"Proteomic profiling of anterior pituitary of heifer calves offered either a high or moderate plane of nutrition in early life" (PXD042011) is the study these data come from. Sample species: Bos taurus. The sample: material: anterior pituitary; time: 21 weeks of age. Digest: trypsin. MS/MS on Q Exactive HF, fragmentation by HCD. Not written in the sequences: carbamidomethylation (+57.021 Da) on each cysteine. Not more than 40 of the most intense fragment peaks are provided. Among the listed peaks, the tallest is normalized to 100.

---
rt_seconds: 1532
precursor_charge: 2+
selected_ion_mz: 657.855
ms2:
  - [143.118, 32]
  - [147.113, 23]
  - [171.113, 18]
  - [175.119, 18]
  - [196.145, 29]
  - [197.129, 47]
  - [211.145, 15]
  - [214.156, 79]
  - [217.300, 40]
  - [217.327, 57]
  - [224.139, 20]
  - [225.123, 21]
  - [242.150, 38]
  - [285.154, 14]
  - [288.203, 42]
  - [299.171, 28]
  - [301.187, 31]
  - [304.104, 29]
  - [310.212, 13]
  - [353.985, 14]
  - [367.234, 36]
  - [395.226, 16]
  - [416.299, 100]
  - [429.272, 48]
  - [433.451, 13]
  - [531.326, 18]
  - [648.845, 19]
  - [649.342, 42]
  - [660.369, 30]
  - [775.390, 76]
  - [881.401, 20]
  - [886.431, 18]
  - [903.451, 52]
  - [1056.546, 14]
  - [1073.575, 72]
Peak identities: 143.12 -> internal-LG-CO, 147.11 -> y1, 171.11 -> internal-LG, 214.16 -> a2, 224.14 -> b2-H2O, 225.12 -> b2-NH3, 242.15 -> b2, 299.17 -> b3, 395.23 -> b4-NH3, 416.30 -> y3, 531.33 -> y4, 648.85 -> prec-H2O++, 649.34 -> prec-NH3++, 660.37 -> y5, 775.39 -> y6, 881.40 -> b8-H2O, 886.43 -> y7-NH3, 903.45 -> y7
Ranked matches:
* QLGLQDEDLRK 99%
Cleavages seen: 8 of 10; Source protein: Secretogranin-2 (SCG2, P20616); Species: Bos taurus; Measured neutral mass: 1313.695 Da